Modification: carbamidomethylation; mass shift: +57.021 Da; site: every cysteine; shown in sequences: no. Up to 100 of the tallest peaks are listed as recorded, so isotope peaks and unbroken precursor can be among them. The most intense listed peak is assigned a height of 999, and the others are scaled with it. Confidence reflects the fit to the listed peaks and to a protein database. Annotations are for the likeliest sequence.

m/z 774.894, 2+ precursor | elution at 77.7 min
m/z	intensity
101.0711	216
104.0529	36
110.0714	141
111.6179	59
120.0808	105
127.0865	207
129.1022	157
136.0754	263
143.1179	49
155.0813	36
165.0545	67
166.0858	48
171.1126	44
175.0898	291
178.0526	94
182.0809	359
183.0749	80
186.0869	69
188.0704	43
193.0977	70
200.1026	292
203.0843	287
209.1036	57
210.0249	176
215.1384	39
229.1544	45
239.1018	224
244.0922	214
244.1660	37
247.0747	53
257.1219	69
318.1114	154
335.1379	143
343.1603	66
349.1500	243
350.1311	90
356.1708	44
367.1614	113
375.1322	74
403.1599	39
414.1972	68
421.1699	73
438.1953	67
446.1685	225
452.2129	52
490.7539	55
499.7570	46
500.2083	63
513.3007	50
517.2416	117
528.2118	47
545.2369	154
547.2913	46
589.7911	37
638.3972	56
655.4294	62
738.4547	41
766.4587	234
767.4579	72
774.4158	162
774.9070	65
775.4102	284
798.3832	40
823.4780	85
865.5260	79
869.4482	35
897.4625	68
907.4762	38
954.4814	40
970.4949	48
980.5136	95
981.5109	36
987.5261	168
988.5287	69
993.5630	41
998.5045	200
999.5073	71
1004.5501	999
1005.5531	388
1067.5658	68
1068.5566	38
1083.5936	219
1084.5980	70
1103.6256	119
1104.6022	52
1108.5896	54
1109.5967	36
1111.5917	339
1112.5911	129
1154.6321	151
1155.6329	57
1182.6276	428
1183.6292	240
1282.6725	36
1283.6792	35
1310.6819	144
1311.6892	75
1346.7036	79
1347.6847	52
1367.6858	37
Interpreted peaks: 182.0809 -> y1, 239.1018 -> y2, 367.1614 -> y3, 438.1953 -> y4, 1004.5501 -> y9, 1103.6256 -> y10, 1346.7036 -> y12, 203.0843 -> b2, 318.1114 -> b3, 446.1685 -> b4, 545.2369 -> b5, 798.3832 -> b7, 897.4625 -> b8, 998.5045 -> b9, 499.7570 -> b9(2+), 1111.5917 -> b10, 1182.6276 -> b11, 1310.6819 -> b12, 349.1500 -> y3-H2O, 350.1311 -> y3-NH3, 421.1699 -> y4-NH3, 987.5261 -> y9-NH3, 528.2118 -> b5-NH3, 490.7539 -> b9-H2O(2+), 547.2913 -> b10-H2O(2+), 175.0898 -> a2, 517.2416 -> a5, 1083.5936 -> a10, 1154.6321 -> a11, 186.0869 -> int(QG), 200.1026 -> int(AQ), 215.1384 -> int(TI), 244.0922 -> int(DQ), 247.0747 -> int(MD), 257.1219 -> int(AQG), 343.1603 -> int(DQV), 375.1322 -> int(MDQ), 638.3972 -> int(PRVTIA), 101.0711 -> immonium Q, 104.0529 -> immonium M, 136.0754 -> immonium Y, 988.5287 -> y9-NH3 isotope, 999.5073 -> b9 isotope, 1005.5531 -> y9 isotope, 1084.5980 -> a10 isotope, 1112.5911 -> b10 isotope, 1155.6329 -> a11 isotope, 1183.6292 -> b11 isotope, 1311.6892 -> b12 isotope
Assignment: AMDQVPRVTIAQGY
Certainty: 0.99
Elemental formula: C67H109N19O21S; Protein match: NAD(P) transhydrogenase, mitochondrial (NNT, Q13423); Residues: 176-189; Organism: Homo sapiens; Precursor neutral mass: 1547.773 Da

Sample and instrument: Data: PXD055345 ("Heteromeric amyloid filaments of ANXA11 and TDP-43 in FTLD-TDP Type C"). Species sampled: Homo sapiens. Sample conditions: material: prefrontal cortex, sarkosyl-insoluble filament extract; clinical group: FTLD-TDP type C; extract: sarkosyl-insoluble, chymotrypsin digest; fraction: 4. Peptides were generated by digestion with chymotrypsin. The spectra come from Q Exactive Plus, and fragmentation was by HCD.